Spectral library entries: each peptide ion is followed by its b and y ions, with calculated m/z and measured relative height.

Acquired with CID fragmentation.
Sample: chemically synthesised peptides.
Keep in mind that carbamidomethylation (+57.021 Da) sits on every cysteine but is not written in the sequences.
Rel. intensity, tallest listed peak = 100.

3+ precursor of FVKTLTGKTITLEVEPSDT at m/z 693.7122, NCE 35
* [235.092,0.6] [y2]
* [247.144,0.4] [b2]
* [295.189,0.1] [b5 2+]
* [322.124,0.4] [y3]
* [345.713,0.1] [b6 2+]
* [374.224,0.1] [b7 2+]
* [375.239,0.6] [b3]
* [419.177,21.1] [y4]
* [438.271,0.5] [b8 2+]
* [476.287,0.6] [b4]
* [488.795,0.6] [b9 2+]
* [545.337,3.6] [b10 2+]
* [548.220,4.9] [y5]
* [589.371,1.2] [b5]
* [595.861,2.0] [b11 2+]
* [647.288,1.4] [y6]
* [652.403,12.7] [b12 2+]
* [666.848,0.5] [y12 2+]
* [690.419,0.1] [b6]
* [716.924,7.7] [b13 2+]
* [747.440,0.4] [b7]
* [766.458,25.7] [b14 2+]
* [776.331,2.9] [y7]
* [802.425,0.2] [y15 2+]
* [830.980,100.0] [b15 2+]
* [852.949,0.2] [y16 2+]
* [875.535,1.0] [b8]
* [879.506,2.3] [b16 2+]
* [889.415,0.7] [y8]
* [923.022,13.2] [b17 2+]
* [966.530,0.1] [y18 2+]
* [976.583,0.1] [b9]
* [980.536,23.9] [b18 2+]
* [990.463,1.0] [y9]
* [1089.667,0.5] [b10]
* [1103.547,0.2] [y10]
* [1190.714,0.1] [b11]
* [1204.594,0.1] [y11]
* [1303.798,0.2] [b12]
* [1432.841,0.1] [b13]
* [1531.909,0.1] [b14]
* [1660.952,0.1] [b15]

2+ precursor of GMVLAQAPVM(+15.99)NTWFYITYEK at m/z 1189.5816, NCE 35
* [401.222,1.3] [b4]
* [439.219,3.5] [y3]
* [472.259,6.9] [b5]
* [540.266,15.0] [y4]
* [600.317,5.9] [b6]
* [653.350,11.0] [y5]
* [671.354,27.3] [b7]
* [756.347,0.2] [y11 2+]
* [768.407,0.7] [b8]
* [805.882,0.1] [y12 2+]
* [816.414,12.6] [y6]
* [854.408,13.4] [y13 2+]
* [867.476,2.6] [b9]
* [953.956,9.4] [y15 2+]
* [963.482,12.5] [y7]
* [1014.511,5.1] [b10]
* [1128.554,2.7] [b11]
* [1149.562,8.5] [y8]
* [1161.071,0.9] [y19 2+]
* [1229.602,2.0] [b12]
* [1250.609,4.8] [y9]
* [1364.652,8.1] [y10]
* [1415.681,4.5] [b13]
* [1511.688,6.3] [y11]
* [1562.749,4.5] [b14]
* [1610.756,1.6] [y12]
* [1707.809,100.0] [y13]
* [1725.813,3.6] [b15]
* [1778.846,31.6] [y14]
* [1838.897,7.6] [b16]
* [1906.904,7.3] [y15]
* [1939.944,2.3] [b17]
* [1977.942,2.6] [y16]

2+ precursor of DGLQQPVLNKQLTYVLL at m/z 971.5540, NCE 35
* [286.140,1.1] [b3]
* [344.254,0.7] [y3]
* [414.198,2.2] [b4]
* [489.305,0.1] [y8 2+]
* [507.318,2.1] [y4]
* [542.257,8.5] [b5]
* [546.327,0.3] [y9 2+]
* [547.304,0.2] [b10 2+]
* [608.365,1.7] [y5]
* [611.333,0.8] [b11 2+]
* [652.403,0.7] [y11 2+]
* [667.875,1.1] [b12 2+]
* [718.399,4.2] [b13 2+]
* [721.449,1.7] [y6]
* [738.378,6.8] [b7]
* [764.958,1.3] [y13 2+]
* [799.930,28.2] [b14 2+]
* [849.465,100.0] [b15 2+]
* [849.508,100.0] [y7]
* [851.462,10.5] [b8]
* [885.530,1.4] [y15 2+]
* [906.007,80.3] [b16 2+]
* [914.041,3.3] [y16 2+]
* [965.505,0.1] [b9]
* [977.603,0.7] [y8]
* [1091.646,3.0] [y9]
* [1093.600,2.6] [b10]
* [1204.730,3.1] [y10]
* [1221.659,2.6] [b11]
* [1303.798,0.6] [y11]
* [1334.743,7.5] [b12]
* [1400.851,6.6] [y12]
* [1435.790,6.0] [b13]
* [1528.910,0.5] [y13]
* [1598.854,3.7] [b14]
* [1697.922,0.5] [b15]
* [1811.006,0.1] [b16]

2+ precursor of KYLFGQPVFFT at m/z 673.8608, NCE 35
* [267.134,32.4] [y2]
* [292.166,1.6] [b2]
* [305.173,0.1] [b5 2+]
* [369.203,0.1] [b6 2+]
* [405.250,10.5] [b3]
* [414.202,11.4] [y3]
* [467.263,0.8] [b8 2+]
* [513.271,0.6] [y4]
* [552.318,25.0] [b4]
* [609.340,20.0] [b5]
* [610.324,74.7] [y5]
* [614.332,100.0] [b10 2+]
* [737.398,79.6] [b6]
* [738.382,25.0] [y6]
* [795.404,10.3] [y7]
* [834.451,1.5] [b7]
* [933.519,67.2] [b8]
* [942.472,12.8] [y8]
* [1055.556,2.3] [y9]
* [1080.588,78.8] [b9]
* [1218.619,0.2] [y10]
* [1227.656,7.1] [b10]

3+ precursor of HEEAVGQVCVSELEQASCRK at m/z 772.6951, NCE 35
* [232.126,1.0] [y3 2+]
* [234.098,0.3] [b4 2+]
* [267.109,21.9] [b2]
* [275.642,0.4] [y4 2+]
* [283.632,1.5] [b5 2+]
* [303.214,1.6] [y2]
* [311.160,1.0] [y5 2+]
* [312.143,3.3] [b6 2+]
* [375.190,1.7] [y6 2+]
* [376.172,2.7] [b7 2+]
* [396.151,6.1] [b3]
* [425.706,4.1] [b8 2+]
* [439.711,2.5] [y7 2+]
* [463.245,4.4] [y3]
* [467.188,13.5] [b4]
* [496.253,6.0] [y8 2+]
* [505.722,2.1] [b9 2+]
* [550.277,17.0] [y4]
* [555.256,2.9] [b10 2+]
* [560.774,1.7] [y9 2+]
* [566.257,29.6] [b5]
* [598.772,2.4] [b11 2+]
* [604.290,12.5] [y10 2+]
* [621.314,16.3] [y5]
* [623.278,5.6] [b6]
* [653.825,3.2] [y11 2+]
* [663.293,1.2] [b12 2+]
* [719.835,2.4] [b13 2+]
* [733.840,10.4] [y12 2+]
* [749.372,20.9] [y6]
* [751.337,23.3] [b7]
* [783.374,8.3] [y13 2+]
* [784.357,4.3] [b14 2+]
* [847.403,7.2] [y14 2+]
* [848.386,4.3] [b15 2+]
* [850.405,18.7] [b8]
* [875.914,100.0] [y15 2+]
* [878.415,24.5] [y7]
* [883.904,2.2] [b16 2+]
* [927.420,1.1] [b17 2+]
* [960.967,72.4] [y17 2+]
* [991.499,12.9] [y8]
* [1010.436,6.7] [b9]
* [1109.504,8.7] [b10]
* [1120.542,7.4] [y9]
* [1196.536,2.0] [b11]
* [1207.574,19.3] [y10]
* [1306.642,5.6] [y11]
* [1325.579,6.0] [b12]
* [1438.663,1.8] [b13]
* [1466.673,5.5] [y12]
* [1565.741,1.8] [y13]
* [1567.706,3.6] [b14]
* [1695.764,0.1] [b15]
* [1750.821,0.4] [y15]
* [1766.801,0.1] [b16]
* [1920.927,0.1] [y17]

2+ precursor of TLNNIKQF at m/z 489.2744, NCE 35
* [166.086,26.2] [y1]
* [215.139,36.0] [b2]
* [268.166,0.1] [y4 2+]
* [294.145,14.1] [y2]
* [325.187,1.4] [y5 2+]
* [329.182,3.8] [b3]
* [382.208,9.6] [y6 2+]
* [406.735,40.2] [b7 2+]
* [422.240,38.3] [y3]
* [438.751,5.4] [y7 2+]
* [443.225,7.7] [b4]
* [535.324,11.0] [y4]
* [556.309,36.1] [b5]
* [649.367,15.7] [y5]
* [684.404,29.7] [b6]
* [763.410,100.0] [y6]
* [812.462,53.5] [b7]
* [876.494,0.9] [y7]

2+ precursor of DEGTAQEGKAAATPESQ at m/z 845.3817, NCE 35
* [234.108,0.1] [y2]
* [245.077,0.2] [b2]
* [302.098,0.1] [b3]
* [363.151,0.5] [y3]
* [403.146,0.8] [b4]
* [460.204,68.2] [y4]
* [474.183,1.0] [b5]
* [480.243,0.1] [y10 2+]
* [494.223,0.1] [b10 2+]
* [561.251,38.1] [y5]
* [565.260,0.2] [b12 2+]
* [602.242,2.0] [b6]
* [608.794,0.2] [y12 2+]
* [615.784,1.3] [b13 2+]
* [632.289,9.0] [y6]
* [644.312,0.3] [y13 2+]
* [664.310,0.3] [b14 2+]
* [694.836,0.7] [y14 2+]
* [703.326,5.0] [y7]
* [723.347,3.3] [y15 2+]
* [728.831,1.4] [b15 2+]
* [731.284,5.9] [b7]
* [772.347,5.7] [b16 2+]
* [774.363,5.1] [y8]
* [787.868,0.4] [y16 2+]
* [788.306,2.0] [b8]
* [902.458,1.8] [y9]
* [916.401,4.1] [b9]
* [959.479,9.9] [y10]
* [987.438,8.0] [b10]
* [1058.475,21.1] [b11]
* [1088.522,6.7] [y11]
* [1129.512,47.4] [b12]
* [1216.580,3.6] [y12]
* [1230.560,100.0] [b13]
* [1287.618,2.4] [y13]
* [1327.612,0.1] [b14]
* [1388.665,0.1] [y14]
* [1445.687,0.1] [y15]
* [1456.655,4.8] [b15]
* [1543.687,1.6] [b16]

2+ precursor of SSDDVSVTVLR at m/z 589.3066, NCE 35
* [175.071,2.7] [b2]
* [175.119,2.7] [y1]
* [288.203,9.1] [y2]
* [290.098,2.2] [b3]
* [294.197,0.4] [y5 2+]
* [387.248,16.9] [y7 2+]
* [387.271,16.9] [y3]
* [405.125,9.9] [b4]
* [488.319,37.9] [y4]
* [502.275,2.0] [y9 2+]
* [504.194,42.9] [b5]
* [545.791,2.8] [y10 2+]
* [587.388,0.1] [y5]
* [674.420,100.0] [y6]
* [690.294,10.3] [b7]
* [773.488,18.3] [y7]
* [791.342,5.7] [b8]
* [888.515,8.3] [y8]
* [890.410,3.5] [b9]
* [1003.494,16.1] [b10]
* [1003.542,16.1] [y9]
* [1090.574,0.2] [y10]

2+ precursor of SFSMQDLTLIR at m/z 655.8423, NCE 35
* [235.108,18.3] [b2]
* [288.203,31.8] [y2]
* [308.213,1.0] [y5 2+]
* [322.140,20.1] [b3]
* [365.727,0.8] [y6 2+]
* [401.287,45.8] [y3]
* [429.756,12.4] [y7 2+]
* [453.180,12.0] [b4]
* [495.276,8.5] [y8 2+]
* [502.335,63.6] [y4]
* [538.792,48.6] [y9 2+]
* [581.239,18.9] [b5]
* [612.326,18.7] [y10 2+]
* [615.419,27.4] [y5]
* [696.266,10.0] [b6]
* [730.446,67.4] [y6]
* [809.350,16.2] [b7]
* [858.504,85.5] [y7]
* [910.398,13.0] [b8]
* [989.545,25.2] [y8]
* [1023.482,11.1] [b9]
* [1076.577,100.0] [y9]
* [1136.566,15.1] [b10]

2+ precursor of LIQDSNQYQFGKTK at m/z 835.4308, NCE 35
* [248.160,7.0] [y2]
* [355.234,8.1] [b3]
* [376.255,3.5] [y3]
* [433.277,22.7] [y4]
* [436.237,0.2] [y7 2+]
* [470.261,12.0] [b4]
* [500.267,0.9] [y8 2+]
* [557.288,7.6] [y9 2+]
* [557.293,7.6] [b5]
* [580.345,41.5] [y5]
* [600.804,23.4] [y10 2+]
* [658.318,11.4] [y11 2+]
* [671.336,3.8] [b6]
* [708.404,24.2] [y6]
* [711.854,0.4] [b12 2+]
* [722.347,100.0] [y12 2+]
* [762.378,6.2] [b13 2+]
* [778.889,33.9] [y13 2+]
* [799.394,11.2] [b7]
* [871.467,39.7] [y7]
* [962.458,11.6] [b8]
* [999.526,17.7] [y8]
* [1090.516,12.4] [b9]
* [1113.569,26.7] [y9]
* [1200.601,58.2] [y10]
* [1237.585,10.8] [b10]
* [1294.606,3.8] [b11]
* [1315.628,48.4] [y11]
* [1422.701,8.4] [b12]
* [1443.686,17.0] [y12]
* [1523.749,7.2] [b13]
* [1556.770,0.1] [y13]

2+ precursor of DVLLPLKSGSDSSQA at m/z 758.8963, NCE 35
* [215.103,2.5] [b2]
* [218.114,0.3] [y2]
* [305.146,1.0] [y3]
* [328.187,34.6] [b3]
* [390.255,0.1] [b7 2+]
* [392.178,1.9] [y4]
* [433.771,0.3] [b8 2+]
* [441.271,30.1] [b4]
* [462.282,0.1] [b9 2+]
* [490.238,0.4] [y10 2+]
* [507.205,0.8] [y5]
* [538.324,0.3] [b5]
* [538.765,10.7] [y11 2+]
* [563.311,0.7] [b11 2+]
* [594.237,1.7] [y6]
* [595.307,12.1] [y12 2+]
* [606.827,1.6] [b12 2+]
* [650.343,0.6] [b13 2+]
* [651.258,11.7] [y7]
* [651.408,11.7] [b6]
* [701.383,5.0] [y14 2+]
* [714.372,30.0] [b14 2+]
* [738.290,8.6] [y8]
* [779.503,2.3] [b7]
* [866.385,8.9] [y9]
* [866.535,8.9] [b8]
* [923.556,4.1] [b9]
* [979.469,2.2] [y10]
* [1010.588,2.7] [b10]
* [1076.522,100.0] [y11]
* [1125.615,5.0] [b11]
* [1189.606,7.0] [y12]
* [1212.647,3.4] [b12]
* [1299.679,7.4] [b13]
* [1302.690,0.8] [y13]

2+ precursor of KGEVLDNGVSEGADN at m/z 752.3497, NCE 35
* [248.088,3.4] [y2]
* [315.166,1.8] [b3]
* [319.125,1.4] [y3]
* [376.146,8.0] [y4]
* [407.209,0.5] [b8 2+]
* [414.235,8.6] [b4]
* [500.259,0.8] [b10 2+]
* [505.189,11.2] [y5]
* [527.319,17.6] [b5]
* [564.780,1.7] [b11 2+]
* [592.221,44.1] [y6]
* [593.291,19.7] [b12 2+]
* [628.810,17.8] [b13 2+]
* [642.346,14.6] [b6]
* [686.323,41.1] [b14 2+]
* [691.289,2.2] [y7]
* [748.311,0.1] [y8]
* [756.389,1.8] [b7]
* [813.410,4.0] [b8]
* [862.354,6.9] [y9]
* [912.479,100.0] [b9]
* [977.381,10.9] [y10]
* [999.511,32.2] [b10]
* [1090.465,6.8] [y11]
* [1128.553,37.6] [b11]
* [1185.575,6.5] [b12]
* [1189.533,1.2] [y12]
* [1256.612,17.5] [b13]
* [1318.576,0.1] [y13]
* [1371.639,1.6] [b14]
* [1375.597,0.5] [y14]